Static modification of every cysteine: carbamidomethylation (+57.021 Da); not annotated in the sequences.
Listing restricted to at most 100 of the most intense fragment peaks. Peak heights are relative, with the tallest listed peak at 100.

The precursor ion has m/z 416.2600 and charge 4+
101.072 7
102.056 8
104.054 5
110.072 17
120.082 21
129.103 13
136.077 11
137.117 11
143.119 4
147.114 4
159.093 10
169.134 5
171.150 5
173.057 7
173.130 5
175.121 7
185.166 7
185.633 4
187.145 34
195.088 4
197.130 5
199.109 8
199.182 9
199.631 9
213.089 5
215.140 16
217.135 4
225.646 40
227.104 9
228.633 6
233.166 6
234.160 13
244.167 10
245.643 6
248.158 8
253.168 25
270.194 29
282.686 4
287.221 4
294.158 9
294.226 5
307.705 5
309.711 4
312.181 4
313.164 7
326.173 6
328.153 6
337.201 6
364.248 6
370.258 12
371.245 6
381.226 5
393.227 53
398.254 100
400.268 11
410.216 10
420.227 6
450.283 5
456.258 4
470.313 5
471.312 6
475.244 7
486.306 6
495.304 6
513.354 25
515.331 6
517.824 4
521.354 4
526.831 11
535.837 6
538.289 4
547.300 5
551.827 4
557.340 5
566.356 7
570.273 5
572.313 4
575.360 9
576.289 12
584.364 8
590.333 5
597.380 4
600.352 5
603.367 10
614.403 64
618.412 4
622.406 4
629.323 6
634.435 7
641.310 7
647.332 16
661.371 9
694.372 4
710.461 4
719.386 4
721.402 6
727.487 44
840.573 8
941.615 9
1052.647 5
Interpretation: LRQPPETLLTLRPK - 99%
Mods: none
Molecular formula: C75H132N22O20
Theoretical neutral mass: 1660.9988 Da
Precursor error: +7.2 ppm
Matched intensity: 53%
Species: Homo sapiens
Order not fixed by the main ion series: L1-R2
Annotated peaks:
147.11	y1
244.17	y2
400.27	y3
513.35	y4
614.40	y5
307.71	y5(2+)
727.49	y6
364.25	y6(2+)
840.57	y7
941.62	y8
471.31	y8(2+)
535.84	y9(2+)
584.36	y10(2+)
270.19	b2
398.25	b3
199.63	b3(2+)
495.30	b4
248.16	b4(2+)
721.40	b6
129.10	y1-18
597.38	y5-17
710.46	y6-17
1052.65	y9-18
526.83	y9-18(2+)
575.36	y10-18(2+)
253.17	b2-17
381.23	b3-17
370.26	a3
187.15	internal TL-28
197.13	internal TL-18
199.11	internal PE-28
215.14	internal TL
227.10	internal PE
328.15	internal PET
371.25	internal TLR
538.29	internal PPETL
101.07	Q immonium
102.06	E immonium

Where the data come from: The sample was taken from Homo sapiens. The digesting enzyme was trypsin. Fragmentation by HCD.